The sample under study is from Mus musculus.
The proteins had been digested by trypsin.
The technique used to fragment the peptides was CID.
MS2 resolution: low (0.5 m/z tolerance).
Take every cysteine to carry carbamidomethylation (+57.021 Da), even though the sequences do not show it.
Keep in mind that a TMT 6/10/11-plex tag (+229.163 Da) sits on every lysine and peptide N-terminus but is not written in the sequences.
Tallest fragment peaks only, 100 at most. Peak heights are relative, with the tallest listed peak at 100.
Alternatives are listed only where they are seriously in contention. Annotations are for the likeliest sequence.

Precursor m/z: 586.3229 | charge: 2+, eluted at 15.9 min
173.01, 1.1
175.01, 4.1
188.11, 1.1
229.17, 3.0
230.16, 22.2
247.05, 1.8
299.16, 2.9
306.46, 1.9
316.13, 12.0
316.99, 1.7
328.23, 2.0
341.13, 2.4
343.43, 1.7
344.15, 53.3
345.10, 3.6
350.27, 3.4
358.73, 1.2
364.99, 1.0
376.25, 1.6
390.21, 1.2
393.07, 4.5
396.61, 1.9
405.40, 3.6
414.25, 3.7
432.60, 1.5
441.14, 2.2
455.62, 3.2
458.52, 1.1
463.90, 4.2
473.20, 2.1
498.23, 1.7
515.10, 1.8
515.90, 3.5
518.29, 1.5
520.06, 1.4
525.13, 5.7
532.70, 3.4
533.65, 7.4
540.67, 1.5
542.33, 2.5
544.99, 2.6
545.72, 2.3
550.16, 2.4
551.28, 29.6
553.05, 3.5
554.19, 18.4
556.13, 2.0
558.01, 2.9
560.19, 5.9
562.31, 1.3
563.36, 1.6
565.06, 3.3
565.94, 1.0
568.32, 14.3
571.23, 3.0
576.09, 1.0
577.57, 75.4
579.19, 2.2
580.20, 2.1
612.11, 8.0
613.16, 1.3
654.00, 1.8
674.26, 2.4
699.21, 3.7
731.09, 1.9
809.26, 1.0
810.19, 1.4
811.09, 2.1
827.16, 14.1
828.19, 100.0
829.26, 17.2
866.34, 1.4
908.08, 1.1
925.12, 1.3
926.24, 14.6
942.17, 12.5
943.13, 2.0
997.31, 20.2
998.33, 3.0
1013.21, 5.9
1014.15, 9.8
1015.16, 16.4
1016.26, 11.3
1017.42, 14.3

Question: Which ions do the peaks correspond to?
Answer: 175.01 y1, 473.20 y4, 560.19 y5, 674.26 y6, 828.19 y8, 344.15 b1, 441.14 b2, 612.11 b4, 699.21 b5, 827.16 b6, 926.24 b7, 997.31 b8, 316.13 a1, 613.16 b4+i, 829.26 y8+i, 998.33 b8+i

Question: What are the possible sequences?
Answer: NPGNSQVAR
Assignment confidence: firm, 99%

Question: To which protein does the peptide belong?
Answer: Importin subunit beta-1 (Kpnb1, P70168), residues 46 to 54.

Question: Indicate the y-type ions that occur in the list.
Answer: y1, y4, y5, y6 and y8.

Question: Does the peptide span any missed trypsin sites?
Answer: No.

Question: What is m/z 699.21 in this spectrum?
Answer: At m/z 699.21 the ion is b5, which denotes the first 5 residues (NPGNS), charge 1+.